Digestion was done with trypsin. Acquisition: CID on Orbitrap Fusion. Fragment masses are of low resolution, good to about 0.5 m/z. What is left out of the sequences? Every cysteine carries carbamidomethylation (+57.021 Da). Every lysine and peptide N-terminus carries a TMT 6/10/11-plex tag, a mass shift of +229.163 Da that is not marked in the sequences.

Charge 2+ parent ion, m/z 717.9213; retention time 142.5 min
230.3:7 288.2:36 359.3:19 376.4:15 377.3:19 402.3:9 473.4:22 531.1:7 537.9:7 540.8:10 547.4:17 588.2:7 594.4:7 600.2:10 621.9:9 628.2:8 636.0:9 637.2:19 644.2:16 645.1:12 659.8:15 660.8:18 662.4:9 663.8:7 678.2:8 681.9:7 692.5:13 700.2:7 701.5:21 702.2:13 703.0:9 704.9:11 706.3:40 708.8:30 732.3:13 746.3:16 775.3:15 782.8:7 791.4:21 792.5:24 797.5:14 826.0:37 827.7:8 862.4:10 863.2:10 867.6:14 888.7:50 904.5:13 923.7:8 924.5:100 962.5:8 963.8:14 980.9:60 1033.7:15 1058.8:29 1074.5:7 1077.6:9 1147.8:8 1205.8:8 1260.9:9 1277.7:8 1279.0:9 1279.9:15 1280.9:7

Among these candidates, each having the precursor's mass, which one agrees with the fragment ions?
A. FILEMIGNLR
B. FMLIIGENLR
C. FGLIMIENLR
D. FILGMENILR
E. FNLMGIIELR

C

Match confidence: 99%
Fragment annotation:
ion	m/z
y2	288.2
b1	377.3
y3	402.3
y4	531.1
b3	547.4
y5	644.2
precursor-H2O^2+	708.8
y6	775.3
b5	791.4
y7	888.7
b6	904.5
b7	1033.7
y9	1058.8
b8	1147.8
b9	1260.9